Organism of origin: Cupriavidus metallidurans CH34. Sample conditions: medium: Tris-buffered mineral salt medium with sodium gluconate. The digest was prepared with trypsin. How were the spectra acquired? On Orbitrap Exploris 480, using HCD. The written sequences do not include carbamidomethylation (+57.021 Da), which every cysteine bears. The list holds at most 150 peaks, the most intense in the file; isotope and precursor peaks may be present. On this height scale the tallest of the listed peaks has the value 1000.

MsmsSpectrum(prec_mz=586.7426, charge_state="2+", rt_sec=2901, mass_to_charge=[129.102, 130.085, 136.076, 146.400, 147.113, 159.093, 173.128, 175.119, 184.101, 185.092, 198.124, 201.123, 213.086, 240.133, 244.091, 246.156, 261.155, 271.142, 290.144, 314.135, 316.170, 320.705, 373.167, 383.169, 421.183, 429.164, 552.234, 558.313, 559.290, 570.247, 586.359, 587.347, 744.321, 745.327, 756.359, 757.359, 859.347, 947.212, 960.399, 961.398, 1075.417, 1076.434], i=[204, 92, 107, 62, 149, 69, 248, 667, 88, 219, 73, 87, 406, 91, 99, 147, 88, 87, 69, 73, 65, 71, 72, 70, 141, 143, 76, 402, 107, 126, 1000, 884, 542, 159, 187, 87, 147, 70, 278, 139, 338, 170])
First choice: PDTDWHMDR
Reliability: 99%
Not ruled out: nothing close
Modifications: none
Theoretical neutral mass: 1171.4717 Da
Precursor mass error: -0.9 ppm
Matched intensity: 40%
Bond coverage: 7 of 8
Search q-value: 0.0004
Protein: N-Formylglutamate amidohydrolase (hutG1, Q1LJF3)
Location: 46-54
Order not fixed by the main ion series: W5-H6
Peak identities: 175.119 is y1, 744.321 is y5, 213.086 is b2, 1075.417 is y8, 960.399 is y7, 185.092 is a2, 745.327 is y5+i, 859.347 is y6, 429.164 is b4, 421.183 is y3, 961.398 is y7+i, 314.135 is b3, 159.093 is imm(W), 290.144 is y2